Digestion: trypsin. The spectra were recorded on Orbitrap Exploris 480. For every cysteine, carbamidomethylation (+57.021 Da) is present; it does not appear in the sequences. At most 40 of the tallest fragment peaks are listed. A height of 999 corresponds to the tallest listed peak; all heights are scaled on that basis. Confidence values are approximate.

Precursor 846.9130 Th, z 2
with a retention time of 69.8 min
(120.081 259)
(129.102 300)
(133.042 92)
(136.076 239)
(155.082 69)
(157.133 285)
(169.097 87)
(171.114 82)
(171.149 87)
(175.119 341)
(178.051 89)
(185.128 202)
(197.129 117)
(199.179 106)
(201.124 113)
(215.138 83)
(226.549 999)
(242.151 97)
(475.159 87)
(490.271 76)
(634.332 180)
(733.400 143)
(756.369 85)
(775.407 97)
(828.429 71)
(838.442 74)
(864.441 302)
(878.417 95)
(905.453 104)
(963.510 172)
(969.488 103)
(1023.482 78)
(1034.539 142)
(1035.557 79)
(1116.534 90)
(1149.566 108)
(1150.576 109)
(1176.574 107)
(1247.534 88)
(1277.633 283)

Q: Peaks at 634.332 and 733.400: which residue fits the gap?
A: A gap of 99.068 fits valine (V), residue mass 99.068.

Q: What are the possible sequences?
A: AIACGADAVMVGSPFAR (99%)

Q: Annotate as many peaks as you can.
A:
immonium F 120.081
immonium C(cam) 133.042
a2 157.133
AV internal 171.114
y1 175.119
b2 185.128
y6 634.332
y7 733.400
y8 864.441
y9 963.510
y10 1034.539
b12 1116.534
y11 1149.566
y11 iso1 1150.576
y13 1277.633

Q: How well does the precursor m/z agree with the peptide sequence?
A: The theoretical m/z is 846.9134, which gives an error of -0.5 ppm.

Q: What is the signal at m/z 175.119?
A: The ion y1 accounts for m/z 175.119: the last residue (R), charge 1+.